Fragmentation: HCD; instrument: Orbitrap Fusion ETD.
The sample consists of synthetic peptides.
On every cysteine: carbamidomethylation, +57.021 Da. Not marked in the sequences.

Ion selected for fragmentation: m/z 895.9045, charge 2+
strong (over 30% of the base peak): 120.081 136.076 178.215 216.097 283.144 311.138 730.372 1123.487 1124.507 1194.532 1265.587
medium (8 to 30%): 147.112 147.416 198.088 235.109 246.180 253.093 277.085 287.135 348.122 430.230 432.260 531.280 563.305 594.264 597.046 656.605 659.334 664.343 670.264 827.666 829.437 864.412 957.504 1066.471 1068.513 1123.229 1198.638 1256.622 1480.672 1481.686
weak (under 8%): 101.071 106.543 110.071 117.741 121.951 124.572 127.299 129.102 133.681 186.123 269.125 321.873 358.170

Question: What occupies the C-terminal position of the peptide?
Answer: Lysine, i.e. K.

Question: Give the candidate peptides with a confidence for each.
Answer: YFSQAAGCQNTMWVK
Estimated confidence: 0.99
Other candidates: none found

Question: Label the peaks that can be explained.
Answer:
| m/z | ion |
|---|---|
| 101.071 | imm. Q |
| 120.081 | imm. F |
| 129.102 | y1-H2O |
| 136.076 | imm. Y |
| 147.112 | y1 |
| 198.088 | int. SQ-H2O |
| 216.097 | int. SQ |
| 235.109 | int. FS |
| 246.180 | y2 |
| 269.125 | int. SQA-H2O |
| 283.144 | a2 |
| 287.135 | int. SQA |
| 311.138 | b2 |
| 358.170 | int. SQAA |
| 432.260 | y3 |
| 563.305 | y4 |
| 664.343 | y5 |
| 1066.471 | y8 |
| 1123.487 | y9 |
| 1124.507 | y9 isotope |
| 1194.532 | y10 |
| 1265.587 | y11 |
| 1480.672 | y13 |
| 1481.686 | y13 isotope |